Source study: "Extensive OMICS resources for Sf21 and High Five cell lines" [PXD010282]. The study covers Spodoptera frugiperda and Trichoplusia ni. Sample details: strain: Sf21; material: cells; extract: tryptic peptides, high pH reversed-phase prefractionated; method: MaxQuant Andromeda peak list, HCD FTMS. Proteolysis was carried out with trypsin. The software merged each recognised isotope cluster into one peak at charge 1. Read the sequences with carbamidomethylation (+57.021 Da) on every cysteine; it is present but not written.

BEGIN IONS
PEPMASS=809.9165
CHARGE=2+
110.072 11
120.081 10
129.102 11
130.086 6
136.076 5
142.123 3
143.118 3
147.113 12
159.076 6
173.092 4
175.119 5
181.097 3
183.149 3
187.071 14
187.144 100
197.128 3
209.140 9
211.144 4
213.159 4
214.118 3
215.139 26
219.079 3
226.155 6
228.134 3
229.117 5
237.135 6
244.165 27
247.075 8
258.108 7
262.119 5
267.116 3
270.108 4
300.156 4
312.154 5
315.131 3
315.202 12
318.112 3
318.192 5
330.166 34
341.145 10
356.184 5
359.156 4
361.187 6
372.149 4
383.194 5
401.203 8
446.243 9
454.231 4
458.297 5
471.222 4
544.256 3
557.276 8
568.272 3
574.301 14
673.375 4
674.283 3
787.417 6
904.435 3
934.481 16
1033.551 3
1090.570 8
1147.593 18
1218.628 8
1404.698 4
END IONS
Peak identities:
147.113: y1 +K
244.165: y2 +P
315.202: y3 +A
446.243: y4 +M
574.301: y5 +Q
673.375: y6 +V
787.417: y7 +N
934.481: y8 +F
1033.551: y9 +V
1090.570: y10 +G
1147.593: y11 +G
1218.628: y12 +A
1404.698: y14 +DA
215.139: b2 +TI
330.166: b3 +D
401.203: b4 +A
129.102: y1-H2O
130.086: y1-NH3
226.155: y2-H2O
557.276: y5-NH3
197.128: b2-H2O
312.154: b3-H2O
383.194: b4-H2O
454.231: b5-H2O
568.272: b7-H2O
187.144: a2
159.076: int. DA-CO
187.071: int. DA
214.118: int. NV
228.134: int. VQ
229.117: int. ID
258.108: int. DAA
262.119: int. FN
300.156: int. IDA
315.131: int. DAAG
361.187: int. VFN
120.081: imm. F
Putative IDs: {"TIDAAGGVFNVQMAPK": "high"}
Modified residues: none | Chemical formula: C71H115N19O22S | Calculated monoisotopic mass: 1617.8185 Da | Cleavages seen: 14 of 15 | Peptide ends: one end was not made by the enzyme | Residues the ladder does not order: T1-I2